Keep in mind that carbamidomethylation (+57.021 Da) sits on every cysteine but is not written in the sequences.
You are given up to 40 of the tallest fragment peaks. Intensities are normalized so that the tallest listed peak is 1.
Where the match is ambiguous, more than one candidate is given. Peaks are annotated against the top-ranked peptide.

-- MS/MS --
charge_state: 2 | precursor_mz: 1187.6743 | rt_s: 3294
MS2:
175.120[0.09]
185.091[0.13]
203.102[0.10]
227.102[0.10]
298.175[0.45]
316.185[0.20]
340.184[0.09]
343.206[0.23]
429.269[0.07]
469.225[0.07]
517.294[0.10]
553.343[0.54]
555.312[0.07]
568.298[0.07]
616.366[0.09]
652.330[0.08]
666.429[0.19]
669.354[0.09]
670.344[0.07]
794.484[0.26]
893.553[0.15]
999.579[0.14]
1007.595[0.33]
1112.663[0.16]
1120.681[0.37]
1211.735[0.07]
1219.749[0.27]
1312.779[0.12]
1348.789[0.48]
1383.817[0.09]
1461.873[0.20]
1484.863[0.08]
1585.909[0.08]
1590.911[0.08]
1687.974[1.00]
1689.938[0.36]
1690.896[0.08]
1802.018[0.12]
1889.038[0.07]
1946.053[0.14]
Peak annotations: y1+ at 175.120, y3+ at 343.206, y5+ at 553.343, y6+ at 666.429, y7+ at 794.484, y8+ at 893.553, y9+ at 1007.595, y10+ at 1120.681, y11+ at 1219.749, y12+ at 1348.789, y13+ at 1461.873, y14+ at 1590.911, y15+ at 1687.974, y16+ at 1802.018, y17+ at 1889.038, y18+ at 1946.053, b2+ at 203.102, b3+ at 316.185, b4+ at 429.269, b2-H2O+ at 185.091, b3-H2O+ at 298.175, b6-H2O+ at 555.312, b7-H2O+ at 669.354, b7-NH3+ at 670.344, b16-H2O+ at 1690.896, internal-PE at 227.102, internal-PEI at 340.184, internal-PEIE at 469.225, internal-PEIEV at 568.298
Proposed peptides:
#1 TTLLGSNPEIEVLNVQLPLPAR [0.99]
PTMs: none | Theoretical neutral mass: 2373.3268 Da | Error: +3.1 ppm | Explained intensity: 82% | Bond coverage: 18 of 21
Further peaks fit a co-eluting peptide: TGDDAGDGTTTATVLAQAIVAEGLK [z=2] - y5+ at 517.294, y6+ at 616.366, y10+ at 999.579, y11+ at 1112.663, y12+ at 1211.735, y13+ at 1312.779, y14+ at 1383.817, y15+ at 1484.863, y16+ at 1585.909

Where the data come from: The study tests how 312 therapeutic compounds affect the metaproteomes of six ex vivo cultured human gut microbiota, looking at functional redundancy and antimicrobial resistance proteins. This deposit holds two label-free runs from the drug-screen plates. Sample conditions: organism: human gut metagenome; material: feces (ex vivo cultured gut microbiota). enzyme=trypsin. Setup: Orbitrap Exploris 480, HCD.